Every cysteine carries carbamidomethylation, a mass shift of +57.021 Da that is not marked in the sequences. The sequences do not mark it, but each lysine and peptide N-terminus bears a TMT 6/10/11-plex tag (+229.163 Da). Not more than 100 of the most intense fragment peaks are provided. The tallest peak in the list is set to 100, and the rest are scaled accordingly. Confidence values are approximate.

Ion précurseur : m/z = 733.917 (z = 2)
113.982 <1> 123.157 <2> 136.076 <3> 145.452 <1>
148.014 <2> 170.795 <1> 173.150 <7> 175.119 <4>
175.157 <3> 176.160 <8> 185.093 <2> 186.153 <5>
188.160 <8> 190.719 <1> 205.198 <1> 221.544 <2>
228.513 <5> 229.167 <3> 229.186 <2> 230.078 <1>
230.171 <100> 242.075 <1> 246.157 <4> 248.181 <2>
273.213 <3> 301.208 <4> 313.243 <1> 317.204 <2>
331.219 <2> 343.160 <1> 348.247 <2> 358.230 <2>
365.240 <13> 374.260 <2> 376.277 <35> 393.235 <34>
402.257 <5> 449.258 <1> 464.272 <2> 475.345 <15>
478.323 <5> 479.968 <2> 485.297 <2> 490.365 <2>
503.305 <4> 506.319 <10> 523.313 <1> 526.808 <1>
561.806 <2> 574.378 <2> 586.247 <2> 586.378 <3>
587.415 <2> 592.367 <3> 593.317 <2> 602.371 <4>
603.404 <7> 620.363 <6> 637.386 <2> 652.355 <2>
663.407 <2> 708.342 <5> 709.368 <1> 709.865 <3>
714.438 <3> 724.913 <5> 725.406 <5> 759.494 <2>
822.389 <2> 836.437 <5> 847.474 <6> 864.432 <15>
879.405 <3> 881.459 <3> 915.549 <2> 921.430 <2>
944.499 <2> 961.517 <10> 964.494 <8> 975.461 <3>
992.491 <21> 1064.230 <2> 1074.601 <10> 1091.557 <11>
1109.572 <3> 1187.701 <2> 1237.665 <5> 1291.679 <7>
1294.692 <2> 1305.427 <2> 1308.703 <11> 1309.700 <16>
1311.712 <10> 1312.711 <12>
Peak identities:
376.277 y1
475.345 y2
603.404 y3
847.474 y5
961.517 y6
1074.601 y7
393.235 b1
506.319 b2
620.363 b3
864.432 b5
992.491 b6
1091.557 b7
586.378 y3-NH3
714.438 y4-H2O
944.499 y6-NH3
975.461 b6-NH3
365.240 a1
478.323 a2
592.367 a3
836.437 a5
964.494 a6
724.913 precursor-H2O++
725.406 precursor-NH3++
230.078 internal-ND
343.160 internal-LND
136.076 Imm-Y
230.171 intact tag
Assignment: YLNDEQVK (99%)
Elemental formula: C60[13C]8H109N13[15N]2O20
Calculated mass: 1465.8182 Da
Cleavages seen: 6 of 7
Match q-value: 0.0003
Protein: Adenylosuccinate lyase (ADE13, Q05911)
Protein positions: 472-479
Organism: Saccharomyces cerevisiae
Measured neutral mass: 1465.819 Da
Order taken from the database: D4-E5

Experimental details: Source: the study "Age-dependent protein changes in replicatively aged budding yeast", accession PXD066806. The sample under study is from Saccharomyces cerevisiae. Sample conditions: strain: BY4743 (diploid); material: isolated nuclei. The digestion used trypsin. Instrument = Q Exactive.